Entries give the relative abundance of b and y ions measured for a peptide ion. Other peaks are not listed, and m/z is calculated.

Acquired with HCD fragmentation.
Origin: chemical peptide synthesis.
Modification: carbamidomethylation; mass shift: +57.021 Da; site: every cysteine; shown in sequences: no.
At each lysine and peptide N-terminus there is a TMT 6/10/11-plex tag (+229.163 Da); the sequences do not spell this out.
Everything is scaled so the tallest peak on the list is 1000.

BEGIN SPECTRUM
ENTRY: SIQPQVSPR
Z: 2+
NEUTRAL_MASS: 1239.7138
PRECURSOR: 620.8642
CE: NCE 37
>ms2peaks
'175.119': 110 y1;
'272.172': 160 y2;
'317.202': 340 b1;
'359.204': 90 y3;
'430.286': 290 b2;
'458.272': 40 y4;
'558.345': 1000 b3;
'586.331': 30 y5;
'655.398': 20 b4;
'683.383': 500 y6;
'783.456': 360 b5;
'811.442': 220 y7;
'882.525': 200 b6;
'924.526': 220 y8;
'969.557': 190 b7
END SPECTRUM

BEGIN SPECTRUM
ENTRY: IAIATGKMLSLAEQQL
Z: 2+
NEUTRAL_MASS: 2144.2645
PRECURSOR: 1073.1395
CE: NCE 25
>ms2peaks
'260.160': 60 y2;
'343.254': 150 b1;
'388.219': 70 y3;
'414.291': 110 b2;
'517.262': 40 y4;
'527.375': 190 b3;
'588.299': 90 y5;
'598.413': 130 b4;
'622.894': 30 b8^2;
'679.436': 90 b9^2;
'699.460': 70 b5;
'701.383': 60 y6;
'722.952': 100 b10^2;
'779.494': 160 b11^2;
'788.415': 70 y7;
'815.012': 250 b12^2;
'879.534': 440 b13^2;
'901.499': 30 y8;
'943.563': 690 b14^2;
'1007.592': 1000 b15^2;
'1032.539': 30 y9;
'1113.740': 60 b7;
'1244.780': 60 b8;
'1357.864': 110 b9;
'1444.896': 40 b10;
'1446.819': 50 y11;
'1547.866': 50 y12;
'1557.980': 50 b11;
'1618.904': 50 y13;
'1629.017': 50 b12;
'1758.060': 50 b13;
'1803.025': 30 y15
END SPECTRUM

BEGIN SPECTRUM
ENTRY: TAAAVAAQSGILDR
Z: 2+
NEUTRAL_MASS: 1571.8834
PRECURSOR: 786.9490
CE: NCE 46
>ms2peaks
'175.119': 1000 y1;
'290.146': 80 y2;
'331.218': 450 b1;
'402.255': 490 b2;
'403.230': 50 y3;
'473.292': 680 b3;
'544.329': 940 b4;
'573.336': 80 y5;
'643.398': 550 b5;
'660.367': 60 y6;
'714.435': 380 b6;
'785.472': 130 b7;
'788.426': 20 y7;
'859.463': 50 y8;
'913.530': 30 b8;
'930.500': 70 y9;
'1000.562': 20 b9;
'1029.569': 40 y10;
'1057.584': 10 b10;
'1100.606': 30 y11;
'1171.643': 30 y12;
'1242.680': 40 y13
END SPECTRUM

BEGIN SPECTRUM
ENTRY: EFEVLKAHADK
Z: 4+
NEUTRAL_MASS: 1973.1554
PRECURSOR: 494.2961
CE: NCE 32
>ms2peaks
'281.674': 10 y3^2;
'350.203': 230 y4^2;
'359.213': 40 b1;
'376.276': 270 y1;
'376.569': 30 y6^3;
'385.722': 70 y5^2;
'414.264': 60 y7^3;
'447.287': 100 y8^3;
'471.615': 180 b8^3;
'490.301': 50 y9^3;
'491.303': 390 y2;
'495.294': 120 b9^3;
'506.281': 100 b2;
'533.636': 70 b10^3;
'539.324': 110 y10^3;
'562.340': 710 y3;
'564.351': 190 y6^2;
'602.871': 600 b6^2;
'620.893': 80 y7^2;
'635.324': 300 b3;
'638.389': 1000 b7^2;
'670.427': 30 y8^2;
'699.399': 110 y4;
'706.919': 40 b8^2;
'734.392': 190 b4;
'734.948': 10 y9^2;
'770.436': 50 y5;
'799.951': 10 b10^2;
'847.476': 20 b5
END SPECTRUM

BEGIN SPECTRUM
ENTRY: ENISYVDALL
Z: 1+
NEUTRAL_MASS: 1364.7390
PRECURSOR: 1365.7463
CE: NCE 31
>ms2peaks
'359.213': 360 b1;
'473.256': 607 b2;
'586.340': 629 b3;
'673.372': 854 b4;
'836.435': 742 b5;
'935.504': 483 b6;
'1050.531': 1000 b7;
'1121.568': 472 b8;
'1234.652': 135 b9
END SPECTRUM

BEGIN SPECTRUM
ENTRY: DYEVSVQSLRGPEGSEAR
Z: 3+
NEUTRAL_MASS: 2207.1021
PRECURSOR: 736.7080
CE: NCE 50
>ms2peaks
'175.119': 610 y1;
'188.103': 20 y3^2;
'246.156': 550 y2;
'345.197': 560 b1;
'462.231': 20 y4;
'508.260': 370 b2;
'519.252': 200 y5;
'536.281': 10 y10^2;
'637.303': 1000 b3;
'648.295': 50 y6;
'736.371': 310 b4;
'745.348': 80 y7;
'802.369': 170 y8;
'823.404': 300 b5;
'922.472': 40 b6;
'1050.531': 30 b7;
'1137.562': 20 b8
END SPECTRUM

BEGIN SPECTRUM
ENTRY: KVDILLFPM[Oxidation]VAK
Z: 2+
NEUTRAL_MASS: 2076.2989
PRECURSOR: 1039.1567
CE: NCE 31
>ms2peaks
'376.276': 500 y1;
'447.313': 350 y2;
'546.381': 130 y3;
'570.891': 70 b6^2;
'587.428': 370 b1;
'644.426': 190 b7^2;
'686.497': 190 b2;
'692.952': 20 b8^2;
'766.470': 50 b9^2;
'790.469': 630 y5;
'801.523': 860 b3;
'816.004': 30 b10^2;
'851.523': 40 b11^2;
'914.608': 290 b4;
'937.538': 220 y6;
'1027.692': 460 b5;
'1050.622': 130 y7;
'1140.776': 670 b6;
'1163.706': 120 y8;
'1276.790': 240 y9;
'1287.844': 1000 b7;
'1391.817': 80 y10;
'1490.885': 90 y11;
'1531.932': 30 b9;
'1631.001': 40 b10;
'1702.038': 50 b11
END SPECTRUM

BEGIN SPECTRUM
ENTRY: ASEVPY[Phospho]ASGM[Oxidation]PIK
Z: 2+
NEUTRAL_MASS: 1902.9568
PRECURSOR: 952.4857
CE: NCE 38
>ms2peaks
'301.207': 200 b1;
'376.276': 460 y1;
'388.239': 160 b2;
'489.360': 30 y2;
'517.282': 1000 b3;
'586.413': 480 y3;
'616.350': 720 b4;
'713.403': 20 b5;
'790.469': 10 y5;
'877.501': 20 y6;
'948.539': 10 y7;
'956.433': 20 b6;
'1027.470': 20 b7;
'1171.523': 10 b9;
'1288.621': 30 y9
END SPECTRUM

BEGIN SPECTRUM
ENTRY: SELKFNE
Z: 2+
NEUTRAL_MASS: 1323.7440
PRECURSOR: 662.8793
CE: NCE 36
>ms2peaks
'317.202': 200 b1;
'446.245': 1000 b2;
'458.797': 410 b4^2;
'532.331': 250 b5^2;
'559.329': 510 b3;
'589.353': 330 b6^2;
'766.430': 430 y4;
'879.514': 500 y5;
'1008.556': 310 y6
END SPECTRUM

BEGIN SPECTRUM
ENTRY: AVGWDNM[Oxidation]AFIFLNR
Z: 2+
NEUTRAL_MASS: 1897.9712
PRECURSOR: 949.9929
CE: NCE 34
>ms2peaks
'175.119': 400 y1;
'289.162': 100 y2;
'301.207': 1000 b1;
'400.276': 800 b2;
'402.246': 100 y3;
'457.297': 400 b3;
'549.314': 300 y4;
'643.377': 200 b4;
'662.398': 100 y5;
'758.403': 800 b5;
'872.446': 100 b6;
'880.504': 200 y7;
'1141.582': 100 y9
END SPECTRUM

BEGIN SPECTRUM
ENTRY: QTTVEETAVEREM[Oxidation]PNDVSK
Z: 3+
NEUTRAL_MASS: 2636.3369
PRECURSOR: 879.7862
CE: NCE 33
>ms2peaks
'358.229': 935 b1;
'376.276': 761 y1;
'444.753': 43 y6^2;
'459.276': 370 b2;
'463.308': 804 y2;
'560.324': 413 b3;
'562.376': 1000 y3;
'659.393': 478 b4;
'677.403': 174 y4;
'737.391': 217 b11^2;
'788.435': 913 b5;
'791.446': 152 y5;
'801.912': 130 b12^2;
'875.430': 65 b13^2;
'888.499': 565 y6;
'917.478': 370 b6;
'1018.525': 217 b7;
'1038.491': 87 b16^2;
'1089.562': 304 b8;
'1164.577': 87 y8;
'1188.631': 304 b9;
'1317.674': 152 b10;
'1602.817': 109 b12
END SPECTRUM